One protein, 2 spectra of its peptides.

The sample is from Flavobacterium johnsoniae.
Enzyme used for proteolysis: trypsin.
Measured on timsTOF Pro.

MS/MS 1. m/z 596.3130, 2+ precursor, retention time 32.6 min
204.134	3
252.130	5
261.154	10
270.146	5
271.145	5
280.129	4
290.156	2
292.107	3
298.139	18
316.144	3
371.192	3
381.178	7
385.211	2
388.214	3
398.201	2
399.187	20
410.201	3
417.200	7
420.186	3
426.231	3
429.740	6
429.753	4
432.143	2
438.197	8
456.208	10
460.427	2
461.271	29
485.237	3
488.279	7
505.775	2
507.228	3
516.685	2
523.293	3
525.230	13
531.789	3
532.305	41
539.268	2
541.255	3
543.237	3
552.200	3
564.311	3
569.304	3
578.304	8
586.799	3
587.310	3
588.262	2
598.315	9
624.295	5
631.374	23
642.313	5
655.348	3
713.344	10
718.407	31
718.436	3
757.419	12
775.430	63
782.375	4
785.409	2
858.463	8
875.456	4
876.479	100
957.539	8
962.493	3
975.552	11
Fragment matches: 204.134 -> y2 +GK, 261.154 -> y3 +G, 461.271 -> y5 +SI, 532.305 -> y6 +A, 631.374 -> y7 +V, 718.407 -> y8 +S, 775.430 -> y9 +G, 388.214 -> y9++, 876.479 -> y10 +T, 975.552 -> y11 +V, 488.279 -> y11++, 531.789 -> y12++ +S, 417.200 -> b4, 757.419 -> y9-H2O, 858.463 -> y10-H2O, 429.740 -> y10-H2O++, 957.539 -> y11-H2O, 298.139 -> b3-H2O, 399.187 -> b4-H2O, 456.208 -> b5-H2O, 543.237 -> b6-H2O, 642.313 -> b7-H2O, 713.344 -> b8-H2O, 587.310 -> precursor-H2O++
Sequences that fit: {"ESVTGSVASIGGK": 0.99}

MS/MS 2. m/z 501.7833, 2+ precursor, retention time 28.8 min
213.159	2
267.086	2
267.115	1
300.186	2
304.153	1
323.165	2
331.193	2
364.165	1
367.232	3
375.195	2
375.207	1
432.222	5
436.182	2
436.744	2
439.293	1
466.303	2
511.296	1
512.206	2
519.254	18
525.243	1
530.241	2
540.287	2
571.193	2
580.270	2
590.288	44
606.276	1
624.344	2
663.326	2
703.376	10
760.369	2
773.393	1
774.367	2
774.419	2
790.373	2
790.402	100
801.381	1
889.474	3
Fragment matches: 375.195 -> y3 +AER, 432.222 -> y4 +G, 519.254 -> y5 +S, 590.288 -> y6 +A, 703.376 -> y7 +L, 790.402 -> y8 +S, 889.474 -> y9 +V, 213.159 -> b2 +LV, 300.186 -> b3 +S, 773.393 -> y8-NH3, 466.303 -> b5-H2O
Sequences that fit: {"LVSLASGAER": 0.99}

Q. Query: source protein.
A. TonB-linked outer membrane protein, SusC/RagA family (SAMN05444388_11739, A0A1M5VFT2).

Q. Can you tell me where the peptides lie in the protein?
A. ESVTGSVASIGGK (123-135), LVSLASGAER (762-771).

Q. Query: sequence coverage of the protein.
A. 23 out of 1030 residues (2%).